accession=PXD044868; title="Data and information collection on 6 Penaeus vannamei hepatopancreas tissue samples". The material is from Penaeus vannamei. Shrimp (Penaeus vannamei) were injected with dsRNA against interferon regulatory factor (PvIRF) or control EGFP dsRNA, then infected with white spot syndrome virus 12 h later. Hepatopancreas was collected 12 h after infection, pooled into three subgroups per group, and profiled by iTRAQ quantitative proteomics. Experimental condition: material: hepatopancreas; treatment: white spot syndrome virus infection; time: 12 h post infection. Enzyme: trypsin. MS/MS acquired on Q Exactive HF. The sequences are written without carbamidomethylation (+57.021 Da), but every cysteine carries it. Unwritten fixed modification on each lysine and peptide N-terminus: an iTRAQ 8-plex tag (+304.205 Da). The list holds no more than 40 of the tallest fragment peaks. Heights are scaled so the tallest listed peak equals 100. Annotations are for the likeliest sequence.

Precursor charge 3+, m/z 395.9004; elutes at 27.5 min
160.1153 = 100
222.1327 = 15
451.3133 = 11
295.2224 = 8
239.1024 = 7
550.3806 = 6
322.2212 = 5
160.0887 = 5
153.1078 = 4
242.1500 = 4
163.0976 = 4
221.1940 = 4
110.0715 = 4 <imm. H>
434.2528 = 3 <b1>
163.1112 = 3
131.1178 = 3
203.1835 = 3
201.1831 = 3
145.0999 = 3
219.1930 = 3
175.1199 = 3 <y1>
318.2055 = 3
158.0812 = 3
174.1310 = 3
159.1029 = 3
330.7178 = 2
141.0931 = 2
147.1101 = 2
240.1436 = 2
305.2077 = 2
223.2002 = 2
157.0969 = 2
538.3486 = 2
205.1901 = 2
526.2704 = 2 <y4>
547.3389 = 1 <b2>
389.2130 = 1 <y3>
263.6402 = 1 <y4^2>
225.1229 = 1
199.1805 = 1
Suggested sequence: EILHVDR 90%
PTMs: only the fixed ones | Chemical formula: C45[13C]7H88N15[15N]O15 | Monoisotopic mass: 1184.6820 Da | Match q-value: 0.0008 | Protein: Ataxin-10 (C7M84_009576, A0A423T6A7) | Species: Penaeus vannamei | Observed mass: 1184.679 Da | Stretches of unproven order: V5-D6